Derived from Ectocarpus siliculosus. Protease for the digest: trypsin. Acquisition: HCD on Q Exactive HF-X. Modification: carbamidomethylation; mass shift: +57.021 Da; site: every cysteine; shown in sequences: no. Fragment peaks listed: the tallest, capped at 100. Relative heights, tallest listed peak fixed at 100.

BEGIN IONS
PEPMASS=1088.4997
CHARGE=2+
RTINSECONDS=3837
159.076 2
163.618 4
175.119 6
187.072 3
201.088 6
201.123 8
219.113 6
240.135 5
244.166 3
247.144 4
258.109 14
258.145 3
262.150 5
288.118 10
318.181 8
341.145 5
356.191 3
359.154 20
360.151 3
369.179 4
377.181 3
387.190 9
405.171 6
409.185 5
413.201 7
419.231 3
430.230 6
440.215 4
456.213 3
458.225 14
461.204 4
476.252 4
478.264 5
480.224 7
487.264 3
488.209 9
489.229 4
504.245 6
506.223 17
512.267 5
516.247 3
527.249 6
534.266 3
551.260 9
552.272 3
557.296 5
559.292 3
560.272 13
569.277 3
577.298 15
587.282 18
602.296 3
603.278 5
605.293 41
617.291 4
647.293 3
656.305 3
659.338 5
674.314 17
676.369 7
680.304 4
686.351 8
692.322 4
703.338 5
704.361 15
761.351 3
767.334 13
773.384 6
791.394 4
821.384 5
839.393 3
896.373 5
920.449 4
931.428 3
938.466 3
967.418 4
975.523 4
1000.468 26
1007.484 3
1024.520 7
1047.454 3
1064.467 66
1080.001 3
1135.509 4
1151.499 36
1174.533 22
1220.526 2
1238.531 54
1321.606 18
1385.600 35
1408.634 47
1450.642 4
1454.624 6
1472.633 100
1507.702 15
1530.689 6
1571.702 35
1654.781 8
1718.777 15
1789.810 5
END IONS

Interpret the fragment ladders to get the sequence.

Precursor m/z 1088.4997 at 2+ works out to 2174.985 Da neutral mass.

y series, C-terminal residue first, counted from water plus a proton (19.018):
y1 175.119: +156.101 = R
y2 262.150: +87.031 = S
y3 409.185: +147.035 = M(+15.99)
y4 480.224: +71.039 = A
y5 551.260: +71.036 = A
y6 680.304: +129.044 = E
y7 767.334: +87.030 = S
y8 896.373: +129.039 = E
y9 967.418: +71.045 = A
y10 1064.467: +97.049 = P
y11 1151.499: +87.032 = S
y12 1238.531: +87.032 = S
y13 1385.600: +147.069 = F
y14 1472.633: +87.033 = S
y15 1571.702: +99.069 = V
y16 1718.777: +147.075 = F
y17 1789.810: +71.033 = A
The last y ion falls 386.18 short of MH+, which corresponds to a gap of unknown composition

b series | from N-terminus | start H+ (1.007):
b2 201.123: +200.116 = a mass that would fit L/I + S, or T + V
b3 258.145: +57.022 = G
b4 387.190: +129.045 = E
b5 458.225: +71.035 = A
b6 605.293: +147.068 = F
b7 704.361: +99.068 = V
b8 791.394: +87.033 = S
b9 938.466: +147.072 = F

The steps fix {200.116}GEAFVSFSSPAESEAAM(ox)SR, where a mass stands for residues that they leave open.

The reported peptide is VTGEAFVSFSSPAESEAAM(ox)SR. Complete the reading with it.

Gap 200.116 -> VT (200.116)
The peptide's calculated mass is 2174.979 Da.

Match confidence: 99%
Identified fragments: y1 = 175.119 | y2 = 262.150 | y3 = 409.185 | y4 = 480.224 | y5 = 551.260 | y6 = 680.304 | y7 = 767.334 | y8 = 896.373 | y9 = 967.418 | y10 = 1064.467 | y11 = 1151.499 | y12 = 1238.531 | y13 = 1385.600 | y14 = 1472.633 | y15 = 1571.702 | y16 = 1718.777 | y17 = 1789.810 | b2 = 201.123 | b3 = 258.145 | b4 = 387.190 | b5 = 458.225 | b6 = 605.293 | b7 = 704.361 | b8 = 791.394 | b9 = 938.466 | y5-64 = 487.264 | y7-64 = 703.338 | y10-64 = 1000.468 | y12-64 = 1174.533 | y12-18 = 1220.526 | y13-64 = 1321.606 | y14-64 = 1408.634 | y14-18 = 1454.624 | y15-64 = 1507.702 | y16-64 = 1654.781 | b3-18 = 240.135 | b4-18 = 369.179 | b5-18 = 440.215 | b6-18 = 587.282 | b7-18 = 686.351 | b8-18 = 773.384 | b9-18 = 920.449 | b10-18 = 1007.484 | a5 = 430.230 | a6 = 577.298 | a7 = 676.369 | TG internal = 159.076 | GE internal = 187.072 | EA internal = 201.088 | AF internal = 219.113 | FV internal = 247.144 | GEA internal = 258.109 | TGE internal = 288.118 | AFV internal = 318.181 | TGEA internal = 359.154